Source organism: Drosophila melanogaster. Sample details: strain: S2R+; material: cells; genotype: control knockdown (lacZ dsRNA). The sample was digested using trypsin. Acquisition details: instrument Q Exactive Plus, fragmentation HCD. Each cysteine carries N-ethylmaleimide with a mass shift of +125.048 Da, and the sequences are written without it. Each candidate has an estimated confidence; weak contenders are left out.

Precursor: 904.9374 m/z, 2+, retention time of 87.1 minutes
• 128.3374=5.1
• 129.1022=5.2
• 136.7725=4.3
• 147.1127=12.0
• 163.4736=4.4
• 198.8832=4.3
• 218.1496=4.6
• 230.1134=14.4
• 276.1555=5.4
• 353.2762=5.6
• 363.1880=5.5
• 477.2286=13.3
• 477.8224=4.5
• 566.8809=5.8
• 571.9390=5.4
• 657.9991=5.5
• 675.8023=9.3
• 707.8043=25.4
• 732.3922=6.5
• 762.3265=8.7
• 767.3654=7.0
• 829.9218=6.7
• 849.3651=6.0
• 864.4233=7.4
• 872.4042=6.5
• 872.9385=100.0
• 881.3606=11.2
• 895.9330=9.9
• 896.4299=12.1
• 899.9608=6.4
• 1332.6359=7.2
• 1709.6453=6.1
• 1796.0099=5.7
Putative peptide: SLEM[Oxidation]ERESVAALNSEK, probable
Monoisotopic mass: 1807.8622 Da
Precursor error: -1.1 ppm
Explained intensity: 53%
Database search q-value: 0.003
Protein: Golgin-245 (Golgin245, Q9W1R3)
Organism: Drosophila melanogaster
Measured neutral mass: 1807.860 Da
Fragment annotation:
prec-CH4SO^2 872.9385
y4 477.2286
prec-NH3^2 896.4299
y1 147.1127
prec-H2O^2 895.9330
b12 1332.6359
b14^2 767.3654
y7 732.3922
y3 363.1880
y2 276.1555
y1-H2O 129.1022